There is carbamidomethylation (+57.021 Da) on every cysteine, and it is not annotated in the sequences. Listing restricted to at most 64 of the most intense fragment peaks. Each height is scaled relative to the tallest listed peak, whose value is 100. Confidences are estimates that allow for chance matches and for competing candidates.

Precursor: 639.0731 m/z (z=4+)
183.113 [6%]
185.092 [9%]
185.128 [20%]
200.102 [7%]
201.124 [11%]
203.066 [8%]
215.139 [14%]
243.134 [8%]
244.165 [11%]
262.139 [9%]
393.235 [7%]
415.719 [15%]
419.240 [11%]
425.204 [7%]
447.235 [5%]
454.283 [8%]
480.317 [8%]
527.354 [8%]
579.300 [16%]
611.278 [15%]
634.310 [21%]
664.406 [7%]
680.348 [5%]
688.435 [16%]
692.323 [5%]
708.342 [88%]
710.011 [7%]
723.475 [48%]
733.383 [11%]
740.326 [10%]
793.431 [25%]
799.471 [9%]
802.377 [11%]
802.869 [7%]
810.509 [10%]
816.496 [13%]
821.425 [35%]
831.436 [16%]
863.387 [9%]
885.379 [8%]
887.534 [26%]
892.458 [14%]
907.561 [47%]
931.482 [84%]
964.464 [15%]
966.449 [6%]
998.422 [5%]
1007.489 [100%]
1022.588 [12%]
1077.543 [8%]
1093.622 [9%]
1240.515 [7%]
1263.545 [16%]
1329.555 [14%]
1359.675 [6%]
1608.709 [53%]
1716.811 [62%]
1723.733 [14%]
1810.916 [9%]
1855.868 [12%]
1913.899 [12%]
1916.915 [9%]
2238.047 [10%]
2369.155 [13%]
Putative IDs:
1) ALLESALHDNNMDNQAQSVNLKK (confidence 60%)
Peaks accounted for: 185.128 = b2, 688.435 = y6, 799.471 = y7-NH3, 816.496 = y7, 887.534 = y8, 1855.868 = y16, 2238.047 = y20-H2O, 2369.155 = y21

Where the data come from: The sample was taken from Nematostella vectensis. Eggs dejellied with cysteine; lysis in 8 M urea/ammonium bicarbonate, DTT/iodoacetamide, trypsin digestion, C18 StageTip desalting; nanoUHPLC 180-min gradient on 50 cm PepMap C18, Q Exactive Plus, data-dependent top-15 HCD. Digest: trypsin. Charge deconvolution was applied to those fragments whose charge was readable.